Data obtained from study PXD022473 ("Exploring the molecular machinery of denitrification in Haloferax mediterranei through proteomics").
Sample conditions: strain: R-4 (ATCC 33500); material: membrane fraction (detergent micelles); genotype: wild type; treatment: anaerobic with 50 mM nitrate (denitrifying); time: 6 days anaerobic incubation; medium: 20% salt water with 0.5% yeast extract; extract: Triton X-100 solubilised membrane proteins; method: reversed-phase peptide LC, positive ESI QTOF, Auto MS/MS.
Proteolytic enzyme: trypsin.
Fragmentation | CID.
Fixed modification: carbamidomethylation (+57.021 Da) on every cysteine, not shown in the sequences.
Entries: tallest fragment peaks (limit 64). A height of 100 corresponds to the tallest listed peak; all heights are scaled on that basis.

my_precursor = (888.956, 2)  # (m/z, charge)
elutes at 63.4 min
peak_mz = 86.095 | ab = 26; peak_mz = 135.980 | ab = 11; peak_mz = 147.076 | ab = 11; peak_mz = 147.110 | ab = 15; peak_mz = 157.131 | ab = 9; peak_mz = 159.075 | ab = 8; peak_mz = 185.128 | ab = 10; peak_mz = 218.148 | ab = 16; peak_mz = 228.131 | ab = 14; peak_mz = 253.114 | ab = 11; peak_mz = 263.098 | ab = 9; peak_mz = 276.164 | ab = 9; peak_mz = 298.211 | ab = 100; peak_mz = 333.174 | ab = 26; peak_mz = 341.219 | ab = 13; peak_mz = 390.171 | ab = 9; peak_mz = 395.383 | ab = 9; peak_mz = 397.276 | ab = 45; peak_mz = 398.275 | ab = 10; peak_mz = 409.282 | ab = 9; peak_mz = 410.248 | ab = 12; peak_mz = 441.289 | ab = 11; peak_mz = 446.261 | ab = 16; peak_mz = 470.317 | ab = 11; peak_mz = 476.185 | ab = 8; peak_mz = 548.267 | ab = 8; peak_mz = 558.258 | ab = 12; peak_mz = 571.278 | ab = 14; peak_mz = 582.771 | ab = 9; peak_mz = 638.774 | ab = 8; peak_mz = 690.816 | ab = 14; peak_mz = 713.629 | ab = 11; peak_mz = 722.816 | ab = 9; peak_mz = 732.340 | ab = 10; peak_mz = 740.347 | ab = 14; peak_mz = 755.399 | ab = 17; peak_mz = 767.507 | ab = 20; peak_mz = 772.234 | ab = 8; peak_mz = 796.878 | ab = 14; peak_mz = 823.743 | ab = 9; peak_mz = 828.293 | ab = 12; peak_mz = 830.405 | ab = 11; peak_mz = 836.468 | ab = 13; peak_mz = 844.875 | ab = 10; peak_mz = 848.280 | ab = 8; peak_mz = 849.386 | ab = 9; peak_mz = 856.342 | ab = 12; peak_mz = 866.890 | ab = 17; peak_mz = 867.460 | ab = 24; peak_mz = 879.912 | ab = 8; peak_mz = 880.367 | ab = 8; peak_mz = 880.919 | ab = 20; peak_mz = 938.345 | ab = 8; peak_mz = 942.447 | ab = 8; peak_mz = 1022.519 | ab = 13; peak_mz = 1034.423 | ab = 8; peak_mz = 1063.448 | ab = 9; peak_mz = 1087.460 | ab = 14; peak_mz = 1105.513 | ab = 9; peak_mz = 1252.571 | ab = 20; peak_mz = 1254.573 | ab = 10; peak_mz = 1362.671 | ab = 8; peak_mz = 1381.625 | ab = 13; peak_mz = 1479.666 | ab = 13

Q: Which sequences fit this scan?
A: AIIVQN(deam)DGEYAGVIGEK (highly likely, 95%)

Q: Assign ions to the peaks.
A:
298.211: b3
397.276: b4
86.095: immonium L/I
333.174: y3
1252.571: y12
755.399: b7
446.261: y4
147.110: y1
690.816: y13++
796.878: y15++
740.347: y14++
836.468: y8
1022.519: y10
341.219: int. IVQ
185.128: b2
157.131: a2

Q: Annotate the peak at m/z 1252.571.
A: For m/z 1252.571, the assignment is y12: the last 12 residues (NDGEYAGVIGEK), charge 1+.